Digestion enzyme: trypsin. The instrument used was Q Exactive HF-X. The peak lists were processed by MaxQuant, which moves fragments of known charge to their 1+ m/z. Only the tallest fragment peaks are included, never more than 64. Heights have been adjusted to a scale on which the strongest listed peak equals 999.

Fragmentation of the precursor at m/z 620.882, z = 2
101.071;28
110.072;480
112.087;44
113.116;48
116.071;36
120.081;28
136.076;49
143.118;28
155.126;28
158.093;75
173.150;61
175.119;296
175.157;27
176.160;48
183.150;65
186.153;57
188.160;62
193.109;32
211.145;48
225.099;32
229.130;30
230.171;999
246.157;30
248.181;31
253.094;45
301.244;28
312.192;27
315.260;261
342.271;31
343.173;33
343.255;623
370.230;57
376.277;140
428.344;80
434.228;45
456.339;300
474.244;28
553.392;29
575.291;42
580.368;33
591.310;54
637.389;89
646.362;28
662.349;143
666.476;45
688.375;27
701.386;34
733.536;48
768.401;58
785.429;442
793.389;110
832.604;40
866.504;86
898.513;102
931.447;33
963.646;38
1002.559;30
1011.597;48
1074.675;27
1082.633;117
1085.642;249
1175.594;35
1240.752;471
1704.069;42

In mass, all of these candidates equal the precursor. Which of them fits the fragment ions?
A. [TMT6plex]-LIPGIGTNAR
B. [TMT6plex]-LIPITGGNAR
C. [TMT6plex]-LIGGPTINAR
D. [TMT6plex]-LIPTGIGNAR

B, that is, [TMT6plex]-LIPITGGNAR.

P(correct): 99%
Fragment annotation: cleaved tag 230.171, b1 343.255, y8 785.429, b2 456.339, y1 175.119, a1 315.260, y9 898.513, a2 428.344, y1-NH3 158.093, y8-NH3 768.401, b4 666.476, imm. R-NH3 112.087, y6 575.291, y3-NH3 343.173, y2 246.157, y2-NH3 229.130, b3 553.392, y5 474.244, y7 688.375, internal PIT 312.192